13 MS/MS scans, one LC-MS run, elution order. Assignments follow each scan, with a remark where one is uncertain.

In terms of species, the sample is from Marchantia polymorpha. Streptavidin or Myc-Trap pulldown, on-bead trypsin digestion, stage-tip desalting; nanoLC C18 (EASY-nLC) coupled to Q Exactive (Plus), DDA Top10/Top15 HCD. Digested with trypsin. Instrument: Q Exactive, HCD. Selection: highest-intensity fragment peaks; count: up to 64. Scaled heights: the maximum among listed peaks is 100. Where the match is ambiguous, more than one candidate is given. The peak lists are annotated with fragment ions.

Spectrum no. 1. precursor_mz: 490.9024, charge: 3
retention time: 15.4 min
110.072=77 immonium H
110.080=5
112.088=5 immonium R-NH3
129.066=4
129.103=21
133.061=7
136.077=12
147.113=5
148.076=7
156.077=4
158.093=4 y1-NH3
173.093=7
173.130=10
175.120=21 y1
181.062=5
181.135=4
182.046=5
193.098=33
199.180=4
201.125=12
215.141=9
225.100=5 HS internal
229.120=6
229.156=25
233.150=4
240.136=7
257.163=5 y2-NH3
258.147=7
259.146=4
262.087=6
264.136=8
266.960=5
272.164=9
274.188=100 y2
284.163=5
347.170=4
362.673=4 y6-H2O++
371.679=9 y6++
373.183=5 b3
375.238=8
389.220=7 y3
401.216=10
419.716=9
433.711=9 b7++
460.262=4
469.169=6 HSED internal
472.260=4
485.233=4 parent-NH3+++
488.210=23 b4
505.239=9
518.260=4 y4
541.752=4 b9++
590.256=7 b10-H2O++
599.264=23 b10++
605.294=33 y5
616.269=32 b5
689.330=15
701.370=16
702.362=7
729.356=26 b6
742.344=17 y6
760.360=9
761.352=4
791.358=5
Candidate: RSEDQIHSEDVR [very high, 99%]
Molecular formula: C58H95N21O24 | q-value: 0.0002 | Observed mass: 1469.685 Da | Residues the ladder does not order: R1-E3

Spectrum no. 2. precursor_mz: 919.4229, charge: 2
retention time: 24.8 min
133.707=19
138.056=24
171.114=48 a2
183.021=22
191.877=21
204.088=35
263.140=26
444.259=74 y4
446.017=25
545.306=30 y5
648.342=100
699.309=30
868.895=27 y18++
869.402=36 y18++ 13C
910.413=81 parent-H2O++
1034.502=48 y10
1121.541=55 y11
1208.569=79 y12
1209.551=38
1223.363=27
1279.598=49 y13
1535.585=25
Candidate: TPSDGTASSGTETTTPTAR [high, 90%]
Molecular formula: C72H120N22O34 | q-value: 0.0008 | Observed mass: 1836.831 Da | Residues the ladder does not order: P2-T6, G10-T14, P16-R19

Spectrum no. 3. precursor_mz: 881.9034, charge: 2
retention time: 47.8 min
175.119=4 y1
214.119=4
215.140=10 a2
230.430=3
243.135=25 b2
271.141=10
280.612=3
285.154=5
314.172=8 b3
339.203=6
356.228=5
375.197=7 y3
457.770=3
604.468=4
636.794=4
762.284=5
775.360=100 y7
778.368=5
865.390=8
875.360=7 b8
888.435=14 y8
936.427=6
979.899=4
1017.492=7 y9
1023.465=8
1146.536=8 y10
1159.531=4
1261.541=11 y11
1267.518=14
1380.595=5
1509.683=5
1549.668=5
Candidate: LEASTDEEIPTSDAER [very high, 99%]
Molecular formula: C71H115N19O33 | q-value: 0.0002 | Observed mass: 1761.792 Da | Residues the ladder does not order: L1-E2, S4-T5, P10-D13, A14-E15

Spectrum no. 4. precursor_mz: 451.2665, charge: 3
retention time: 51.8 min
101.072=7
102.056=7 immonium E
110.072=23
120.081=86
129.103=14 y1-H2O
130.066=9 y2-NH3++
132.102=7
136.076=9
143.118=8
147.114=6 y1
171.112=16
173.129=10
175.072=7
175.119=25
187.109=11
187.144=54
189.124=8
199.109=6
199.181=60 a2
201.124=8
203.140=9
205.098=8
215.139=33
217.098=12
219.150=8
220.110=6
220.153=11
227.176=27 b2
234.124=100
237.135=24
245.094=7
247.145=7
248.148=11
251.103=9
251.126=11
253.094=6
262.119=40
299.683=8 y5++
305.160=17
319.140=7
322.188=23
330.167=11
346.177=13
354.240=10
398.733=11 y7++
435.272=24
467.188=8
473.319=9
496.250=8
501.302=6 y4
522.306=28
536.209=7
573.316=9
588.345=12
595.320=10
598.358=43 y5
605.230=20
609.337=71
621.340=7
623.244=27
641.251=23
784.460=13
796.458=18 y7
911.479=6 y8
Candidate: LITLDPTPPKEK [very high, 99%]
Molecular formula: C62H106N14O19 | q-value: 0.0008 | Observed mass: 1350.778 Da | Residues the ladder does not order: T3-L4, P6-T7, P9-E11

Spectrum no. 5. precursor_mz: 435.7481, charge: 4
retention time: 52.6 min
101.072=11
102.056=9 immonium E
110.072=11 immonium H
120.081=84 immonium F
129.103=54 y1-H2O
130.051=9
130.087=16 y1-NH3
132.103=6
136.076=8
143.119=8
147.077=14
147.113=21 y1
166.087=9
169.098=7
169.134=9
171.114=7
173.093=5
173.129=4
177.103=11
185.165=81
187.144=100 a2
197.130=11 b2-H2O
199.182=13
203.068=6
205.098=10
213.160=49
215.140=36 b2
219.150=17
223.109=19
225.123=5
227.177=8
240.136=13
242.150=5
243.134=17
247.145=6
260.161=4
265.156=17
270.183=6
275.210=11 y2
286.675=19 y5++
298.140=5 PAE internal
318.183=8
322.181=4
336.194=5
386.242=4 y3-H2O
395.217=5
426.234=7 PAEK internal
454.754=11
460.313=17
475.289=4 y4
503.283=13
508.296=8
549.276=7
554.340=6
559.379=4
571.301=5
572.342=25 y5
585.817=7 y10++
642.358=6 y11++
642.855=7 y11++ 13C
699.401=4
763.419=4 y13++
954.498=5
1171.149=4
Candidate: TLELIKEHGFPAEKK [very high, 99%]
Molecular formula: C80H130N20O23 | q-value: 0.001 | Observed mass: 1738.963 Da | Residues the ladder does not order: T1-L2, E3-L4, K6-F10, A12-E13

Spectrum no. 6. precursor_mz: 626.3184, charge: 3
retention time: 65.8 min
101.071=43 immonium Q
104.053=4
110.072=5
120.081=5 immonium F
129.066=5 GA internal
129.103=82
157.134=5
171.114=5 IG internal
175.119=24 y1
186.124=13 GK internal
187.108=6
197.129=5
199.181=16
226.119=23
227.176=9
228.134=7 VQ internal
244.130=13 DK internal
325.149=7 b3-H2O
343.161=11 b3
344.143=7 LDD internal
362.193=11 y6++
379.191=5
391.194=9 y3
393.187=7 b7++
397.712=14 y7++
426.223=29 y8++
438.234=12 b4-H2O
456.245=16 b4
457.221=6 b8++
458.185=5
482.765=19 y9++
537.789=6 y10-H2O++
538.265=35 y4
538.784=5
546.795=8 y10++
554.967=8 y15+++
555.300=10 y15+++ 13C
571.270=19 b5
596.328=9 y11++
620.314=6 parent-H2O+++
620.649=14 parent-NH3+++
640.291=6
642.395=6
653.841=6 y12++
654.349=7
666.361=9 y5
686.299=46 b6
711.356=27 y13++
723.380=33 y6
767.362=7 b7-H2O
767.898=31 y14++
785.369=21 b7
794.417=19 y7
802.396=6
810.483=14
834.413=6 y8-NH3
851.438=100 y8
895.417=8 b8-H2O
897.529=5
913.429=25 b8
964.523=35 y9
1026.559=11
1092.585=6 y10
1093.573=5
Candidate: (+42.01)-GDKLDDVQIGAGKFSER [very high, 99%]
Molecular formula: C80H129N23O29 | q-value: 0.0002 | Observed mass: 1875.933 Da | Residues the ladder does not order: G1-D2, S15-E16

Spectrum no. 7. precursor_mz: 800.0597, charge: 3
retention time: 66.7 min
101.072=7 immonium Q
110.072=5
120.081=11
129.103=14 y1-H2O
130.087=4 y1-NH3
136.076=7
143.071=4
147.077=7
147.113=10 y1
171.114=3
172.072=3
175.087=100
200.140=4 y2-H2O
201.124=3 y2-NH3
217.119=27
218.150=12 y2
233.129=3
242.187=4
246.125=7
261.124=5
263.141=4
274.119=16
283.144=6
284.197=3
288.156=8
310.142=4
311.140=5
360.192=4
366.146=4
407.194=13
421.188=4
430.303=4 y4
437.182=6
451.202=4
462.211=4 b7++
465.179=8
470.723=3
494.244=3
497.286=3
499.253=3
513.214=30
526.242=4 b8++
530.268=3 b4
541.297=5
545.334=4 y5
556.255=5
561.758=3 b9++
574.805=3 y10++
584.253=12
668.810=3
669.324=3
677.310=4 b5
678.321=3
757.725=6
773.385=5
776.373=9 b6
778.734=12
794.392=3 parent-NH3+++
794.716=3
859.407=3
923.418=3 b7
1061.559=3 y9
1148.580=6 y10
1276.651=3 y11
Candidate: MREIM(+15.99)VM(+15.99)QAQSC(+57.02)DLKDLVAK [moderate, 75%]; M(+15.99)REIMVM(+15.99)QAQSC(+57.02)DLKDLVAK [very low, 20%]
Too few site-determining ions to place the modification firmly.
Observed mass: 2397.157 Da

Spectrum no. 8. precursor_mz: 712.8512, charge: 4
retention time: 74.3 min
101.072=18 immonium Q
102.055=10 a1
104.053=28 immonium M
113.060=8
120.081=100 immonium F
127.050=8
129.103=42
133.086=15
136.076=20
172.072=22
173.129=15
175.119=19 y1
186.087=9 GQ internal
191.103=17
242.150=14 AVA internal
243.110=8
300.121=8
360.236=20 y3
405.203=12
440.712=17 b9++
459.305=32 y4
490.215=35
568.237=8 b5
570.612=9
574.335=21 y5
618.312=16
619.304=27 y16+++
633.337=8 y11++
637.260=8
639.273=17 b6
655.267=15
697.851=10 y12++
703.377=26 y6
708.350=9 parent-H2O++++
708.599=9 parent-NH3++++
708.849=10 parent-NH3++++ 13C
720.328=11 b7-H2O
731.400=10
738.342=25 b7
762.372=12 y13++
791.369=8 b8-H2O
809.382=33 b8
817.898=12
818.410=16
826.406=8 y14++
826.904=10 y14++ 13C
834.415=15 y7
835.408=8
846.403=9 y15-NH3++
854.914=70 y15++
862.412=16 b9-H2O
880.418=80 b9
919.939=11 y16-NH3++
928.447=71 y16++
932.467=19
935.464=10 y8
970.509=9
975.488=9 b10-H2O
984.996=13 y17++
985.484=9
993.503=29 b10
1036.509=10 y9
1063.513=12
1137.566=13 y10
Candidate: ETAHEAVAAIFGQEEKTTTMEDVGKR [very high, 99%]
Molecular formula: C120H194N34O44S | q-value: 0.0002 | Observed mass: 2847.376 Da | Residues the ladder does not order: E1-E5, G24-K25

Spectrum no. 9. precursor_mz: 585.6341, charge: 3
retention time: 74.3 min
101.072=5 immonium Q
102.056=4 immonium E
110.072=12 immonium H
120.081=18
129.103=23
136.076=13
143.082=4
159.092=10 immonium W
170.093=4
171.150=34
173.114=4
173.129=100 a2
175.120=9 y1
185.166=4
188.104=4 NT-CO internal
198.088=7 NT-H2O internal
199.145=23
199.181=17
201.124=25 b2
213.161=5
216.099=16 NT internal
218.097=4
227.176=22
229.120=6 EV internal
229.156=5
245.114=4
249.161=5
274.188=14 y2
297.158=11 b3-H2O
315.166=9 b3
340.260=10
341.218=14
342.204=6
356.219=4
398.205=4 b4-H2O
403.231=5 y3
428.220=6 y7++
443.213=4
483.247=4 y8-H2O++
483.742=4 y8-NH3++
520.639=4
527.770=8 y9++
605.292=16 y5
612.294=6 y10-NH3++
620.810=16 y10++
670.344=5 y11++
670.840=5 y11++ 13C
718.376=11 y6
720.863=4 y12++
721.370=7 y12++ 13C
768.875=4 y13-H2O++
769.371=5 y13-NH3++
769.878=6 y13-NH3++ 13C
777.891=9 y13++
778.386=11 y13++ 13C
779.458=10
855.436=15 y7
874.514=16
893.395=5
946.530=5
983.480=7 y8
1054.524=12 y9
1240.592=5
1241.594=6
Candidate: SLNTVWAQHLSDEVR [very high, 99%]
Molecular formula: C76H119N23O25 | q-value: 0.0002 | Observed mass: 1753.880 Da | Residues the ladder does not order: S1-L2, S11-D12

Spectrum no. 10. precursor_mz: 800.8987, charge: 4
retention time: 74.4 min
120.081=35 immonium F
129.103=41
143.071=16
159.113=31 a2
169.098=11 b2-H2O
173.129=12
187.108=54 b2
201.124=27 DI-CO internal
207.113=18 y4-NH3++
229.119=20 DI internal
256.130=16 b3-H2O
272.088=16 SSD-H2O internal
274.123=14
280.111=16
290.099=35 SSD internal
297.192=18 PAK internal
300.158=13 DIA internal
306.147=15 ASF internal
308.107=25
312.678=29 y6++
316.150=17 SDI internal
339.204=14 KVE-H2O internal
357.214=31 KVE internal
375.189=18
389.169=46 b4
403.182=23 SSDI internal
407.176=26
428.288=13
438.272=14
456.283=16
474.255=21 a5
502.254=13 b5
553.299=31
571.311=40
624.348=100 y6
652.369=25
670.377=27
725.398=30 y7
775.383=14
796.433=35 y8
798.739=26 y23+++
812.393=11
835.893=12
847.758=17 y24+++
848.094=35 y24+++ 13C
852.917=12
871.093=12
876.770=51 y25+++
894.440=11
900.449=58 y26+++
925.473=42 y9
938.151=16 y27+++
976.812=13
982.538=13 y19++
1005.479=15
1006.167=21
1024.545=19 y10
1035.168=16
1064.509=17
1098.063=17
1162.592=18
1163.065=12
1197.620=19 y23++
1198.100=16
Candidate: VSSDIASFAEDDSELRASPAKVEATPPSAPR [high, 90%]
Molecular formula: C136H218N38O51 | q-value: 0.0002 | Observed mass: 3199.566 Da | Residues the ladder does not order: V1-S2, S3-D4, A9-D12, S13-K21, P26-R31

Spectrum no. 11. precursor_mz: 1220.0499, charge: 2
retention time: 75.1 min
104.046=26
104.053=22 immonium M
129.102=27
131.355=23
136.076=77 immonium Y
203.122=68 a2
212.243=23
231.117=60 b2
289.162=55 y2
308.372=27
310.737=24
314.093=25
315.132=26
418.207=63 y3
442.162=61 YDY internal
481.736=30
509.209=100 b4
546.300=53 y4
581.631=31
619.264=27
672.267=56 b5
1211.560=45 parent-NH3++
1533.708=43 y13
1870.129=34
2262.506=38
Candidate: MVYDYYASGAEDQWTLKENR [high, 90%]
Molecular formula: C108H155N27O36S | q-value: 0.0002 | Observed mass: 2438.085 Da | Residues the ladder does not order: M1-V2, Y3-D4, Y6-A7, S8-L16, N19-R20

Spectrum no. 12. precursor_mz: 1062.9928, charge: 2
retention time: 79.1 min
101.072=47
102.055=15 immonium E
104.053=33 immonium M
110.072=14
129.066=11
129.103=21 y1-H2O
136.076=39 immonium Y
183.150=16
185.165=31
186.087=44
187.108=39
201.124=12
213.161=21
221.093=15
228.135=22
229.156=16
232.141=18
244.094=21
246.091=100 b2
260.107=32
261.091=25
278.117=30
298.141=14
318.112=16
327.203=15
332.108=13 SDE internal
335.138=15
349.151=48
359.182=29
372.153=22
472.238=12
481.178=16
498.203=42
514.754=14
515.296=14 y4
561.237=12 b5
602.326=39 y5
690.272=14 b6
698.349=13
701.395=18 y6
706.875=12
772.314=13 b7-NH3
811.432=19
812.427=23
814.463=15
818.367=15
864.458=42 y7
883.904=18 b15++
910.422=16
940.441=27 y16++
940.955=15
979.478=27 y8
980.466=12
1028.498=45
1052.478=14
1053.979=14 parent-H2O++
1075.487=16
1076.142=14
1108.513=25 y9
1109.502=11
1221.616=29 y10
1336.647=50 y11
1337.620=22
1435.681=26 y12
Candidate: MNLSDEVDLEDYVSRPDK [very high, 99%]
Molecular formula: C89H141N23O35S | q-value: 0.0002 | Observed mass: 2123.971 Da | Residues the ladder does not order: M1-N2, L3-D5, P16-K18

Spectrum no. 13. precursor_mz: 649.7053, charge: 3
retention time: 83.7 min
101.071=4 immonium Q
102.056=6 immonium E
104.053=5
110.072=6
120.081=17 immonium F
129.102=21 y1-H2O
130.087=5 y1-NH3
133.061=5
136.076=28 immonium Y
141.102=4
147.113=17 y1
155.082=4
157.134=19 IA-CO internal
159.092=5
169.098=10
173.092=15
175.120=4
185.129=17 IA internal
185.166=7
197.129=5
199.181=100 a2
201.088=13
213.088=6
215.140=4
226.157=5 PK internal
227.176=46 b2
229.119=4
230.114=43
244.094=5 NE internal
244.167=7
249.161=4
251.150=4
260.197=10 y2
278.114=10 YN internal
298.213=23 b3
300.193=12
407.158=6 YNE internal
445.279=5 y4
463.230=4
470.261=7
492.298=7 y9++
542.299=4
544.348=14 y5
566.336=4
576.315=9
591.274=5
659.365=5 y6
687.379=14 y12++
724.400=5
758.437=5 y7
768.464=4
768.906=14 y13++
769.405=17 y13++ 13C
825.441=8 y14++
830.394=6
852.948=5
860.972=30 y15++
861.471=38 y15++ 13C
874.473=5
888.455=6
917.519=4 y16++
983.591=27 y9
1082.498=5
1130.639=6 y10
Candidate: IIAIYNEFPKVDVGQIK [very high, 99%]
Molecular formula: C92H147N21O25 | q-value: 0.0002 | Observed mass: 1946.094 Da | Residues the ladder does not order: N6-E7, P9-K10, G14-Q15